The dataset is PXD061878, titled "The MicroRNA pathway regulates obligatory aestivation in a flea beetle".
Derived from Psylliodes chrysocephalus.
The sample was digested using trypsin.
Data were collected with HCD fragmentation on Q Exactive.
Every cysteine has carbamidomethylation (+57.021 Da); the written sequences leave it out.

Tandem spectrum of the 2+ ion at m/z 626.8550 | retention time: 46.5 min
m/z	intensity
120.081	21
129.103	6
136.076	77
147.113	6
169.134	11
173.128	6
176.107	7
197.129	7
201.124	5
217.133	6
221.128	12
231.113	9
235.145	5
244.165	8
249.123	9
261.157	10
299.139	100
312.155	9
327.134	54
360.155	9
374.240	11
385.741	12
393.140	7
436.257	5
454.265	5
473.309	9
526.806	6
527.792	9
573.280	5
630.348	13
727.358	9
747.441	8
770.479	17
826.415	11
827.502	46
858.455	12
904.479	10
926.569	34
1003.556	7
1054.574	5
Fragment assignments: 147.113 y(1) +K, 261.157 y(3) +GG, 374.240 y(4) +I, 473.309 y(5) +V, 770.479 y(8) +PSI, 385.741 y(8) 2+, 827.502 y(9) +G, 926.569 y(10) +V, 327.134 b(2) +YY, 129.103 y(1)-H2O, 299.139 a(2), 173.128 internal-SI-CO, 201.124 internal-SI, 136.076 immonium Y
Top candidate: YYVGPSIVIGGK (fairly confident)
PTMs: none
Theoretical neutral mass: 1251.6863 Da
Precursor mass error: +7.3 ppm
Explained intensity: 63%
Source protein: Mitochondrial carrier-like protein 2 (PSYICH_LOCUS2325, A0A9P0CFD0)
Location: 283-294
Taxon: Psylliodes chrysocephalus
Residues the ladder does not order: P5-I7